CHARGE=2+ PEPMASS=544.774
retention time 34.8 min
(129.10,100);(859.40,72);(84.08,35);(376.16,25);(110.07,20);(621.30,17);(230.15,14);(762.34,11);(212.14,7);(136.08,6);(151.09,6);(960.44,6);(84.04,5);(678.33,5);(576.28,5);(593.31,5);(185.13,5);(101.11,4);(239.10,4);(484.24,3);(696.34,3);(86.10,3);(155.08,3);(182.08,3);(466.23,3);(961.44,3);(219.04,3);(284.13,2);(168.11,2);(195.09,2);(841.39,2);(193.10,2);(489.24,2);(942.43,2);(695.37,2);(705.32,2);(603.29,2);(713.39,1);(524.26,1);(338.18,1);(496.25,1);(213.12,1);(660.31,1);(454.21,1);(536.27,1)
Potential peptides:
1. KTPGESLHGY 99%
Modified residues: none
Elemental formula: C48H73N13O16
Share of listed intensity explained: 64%
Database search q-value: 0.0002
Protein match: Transmembrane protein 214 (TMEM214, Q6NUQ4)
Residues: 210-219
Protein's organism: Homo sapiens
Measured neutral mass: 1087.533 Da
Order taken from the database: none
Peak annotations:
| m/z | ion |
|---|---|
| 84.04 | imm. E-H2O |
| 84.08 | imm. K-NH3 |
| 86.10 | imm. L/I |
| 101.11 | a1 |
| 110.07 | imm. H |
| 136.08 | imm. Y |
| 155.08 | internal-PG |
| 182.08 | y1 |
| 195.09 | internal-HG |
| 212.14 | b2-H2O |
| 213.12 | b2-NH3 |
| 230.15 | b2 |
| 239.10 | y2 |
| 284.13 | internal-PGE |
| 338.18 | internal-SLH |
| 376.16 | y3 |
| 484.24 | internal-PGESL |
| 489.24 | y4 |
| 576.28 | y5 |
| 621.30 | internal-PGESLH |
| 695.37 | b7-H2O |
| 705.32 | y6 |
| 713.39 | b7 |
| 762.34 | y7 |
| 841.39 | y8-H2O |
| 859.40 | y8 |
| 942.43 | y9-H2O |
| 960.44 | y9 |

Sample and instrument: The analysed material came from Homo sapiens. Sample details: extract: MHC class I immunoprecipitated peptides. Take into account that no protease digestion was applied to these peptides. The mass spectrometer used for acquisition was orbitrap.